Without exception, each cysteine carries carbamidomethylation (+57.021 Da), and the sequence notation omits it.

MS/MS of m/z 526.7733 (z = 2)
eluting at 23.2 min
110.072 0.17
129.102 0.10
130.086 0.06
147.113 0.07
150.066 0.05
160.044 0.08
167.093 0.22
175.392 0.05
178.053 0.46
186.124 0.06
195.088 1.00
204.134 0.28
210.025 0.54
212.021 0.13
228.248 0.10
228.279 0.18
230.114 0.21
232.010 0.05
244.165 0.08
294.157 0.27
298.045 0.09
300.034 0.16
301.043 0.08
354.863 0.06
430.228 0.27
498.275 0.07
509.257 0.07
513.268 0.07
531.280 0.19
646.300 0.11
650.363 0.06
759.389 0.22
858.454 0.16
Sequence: GHVIDTPEGK (very high, 99%)
Elemental formula: C45H73N13O16; Precursor error: +2.1 ppm; Cleavages seen: 7 of 9; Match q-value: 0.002; Observed mass: 1051.532 Da; Order not fixed by the main ion series: G1-H2, P7-E8
Peak assignments: immonium H = 110.072; y1-18 = 129.102; y1-17 = 130.086; y1 = 147.113; a2 = 167.093; y2-18 = 186.124; b2 = 195.088; y2 = 204.134; b3 = 294.157; y4 = 430.228; y5-18 = 513.268; y5 = 531.280; y6 = 646.300; y7 = 759.389; y8 = 858.454

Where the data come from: The biological source of the sample is Temnothorax nylanderi. The enzyme used for digestion was trypsin. For these measurements the instrument was Q Exactive HF and fragmentation was done by HCD.